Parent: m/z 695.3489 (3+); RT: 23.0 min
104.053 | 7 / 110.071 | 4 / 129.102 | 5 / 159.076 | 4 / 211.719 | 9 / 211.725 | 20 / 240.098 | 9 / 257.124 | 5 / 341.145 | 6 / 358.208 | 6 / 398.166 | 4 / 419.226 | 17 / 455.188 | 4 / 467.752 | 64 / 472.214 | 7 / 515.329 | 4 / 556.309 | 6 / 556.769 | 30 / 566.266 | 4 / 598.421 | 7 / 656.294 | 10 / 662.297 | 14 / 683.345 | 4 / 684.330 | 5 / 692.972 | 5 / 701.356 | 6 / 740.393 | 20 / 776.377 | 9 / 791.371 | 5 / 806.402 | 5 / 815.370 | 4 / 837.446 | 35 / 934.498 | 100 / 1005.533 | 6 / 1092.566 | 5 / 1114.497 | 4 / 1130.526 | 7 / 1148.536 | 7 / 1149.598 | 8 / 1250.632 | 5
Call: Q[Deamidated]TSRTKMTGSAPPPSPTPNK [70%] / QTSRTKMTGSAPPPSPTPNK at M+1 [20%]
Measured neutral mass: 2083.025 Da
Ions assigned, taking the likeliest candidate: 358.21 = y3, 556.31 = y5, 740.39 = y7, 837.45 = y8, 419.23 = y8^2, 934.50 = y9, 467.75 = y9^2, 1005.53 = y10, 1092.57 = y11, 1149.60 = y12, 1250.63 = y13, 129.10 = y1-H2O, 159.08 = int(TG), 104.05 = immonium M

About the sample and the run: Source organism: Homo sapiens. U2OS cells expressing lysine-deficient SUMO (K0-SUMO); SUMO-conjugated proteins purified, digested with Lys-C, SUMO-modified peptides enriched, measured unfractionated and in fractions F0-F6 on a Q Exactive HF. Experimental condition: strain: U2OS; material: cells; extract: SUMO-modified peptides enriched; method: Q Exactive HF, unfractionated; fraction: unfractionated. Precursors were fragmented using HCD.